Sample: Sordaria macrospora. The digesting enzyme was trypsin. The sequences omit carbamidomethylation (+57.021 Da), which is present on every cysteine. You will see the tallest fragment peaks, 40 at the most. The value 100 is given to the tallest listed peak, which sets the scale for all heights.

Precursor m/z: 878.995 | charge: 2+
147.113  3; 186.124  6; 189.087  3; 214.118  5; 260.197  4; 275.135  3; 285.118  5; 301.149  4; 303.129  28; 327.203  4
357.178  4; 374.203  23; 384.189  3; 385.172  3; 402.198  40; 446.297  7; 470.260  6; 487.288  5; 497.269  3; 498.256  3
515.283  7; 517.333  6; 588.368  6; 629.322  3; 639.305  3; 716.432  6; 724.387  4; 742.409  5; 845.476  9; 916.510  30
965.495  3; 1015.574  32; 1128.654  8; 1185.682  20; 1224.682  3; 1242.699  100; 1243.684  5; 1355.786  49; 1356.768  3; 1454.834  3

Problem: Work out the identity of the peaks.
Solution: y1 +K at 147.11, y2 +L at 260.20, y4 +SV at 446.30, y5 +A at 517.33, y6 +A at 588.37, y7 +Q at 716.43, y8 +E at 845.48, y9 +A at 916.51, y10 +V at 1015.57, y11 +L at 1128.65, y12 +G at 1185.68, y13 +G at 1242.70, y14 +I at 1355.79, b2 +TS at 189.09, b3 +N at 303.13, b4 +V at 402.20, b5 +I at 515.28, b7 +GG at 629.32, b8 +L at 742.41, y13-H2O at 1224.68, b3-H2O at 285.12, b4-H2O at 384.19, b4-NH3 at 385.17, b5-H2O at 497.27, b5-NH3 at 498.26, b8-H2O at 724.39, a3 at 275.14, a4 at 374.20, a5 at 487.29, internal NV-CO at 186.12, internal NV at 214.12, internal SNV at 301.15, internal NVI at 327.20

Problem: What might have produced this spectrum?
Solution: TSNVIGGLVAEQAASVLK - very high, 99%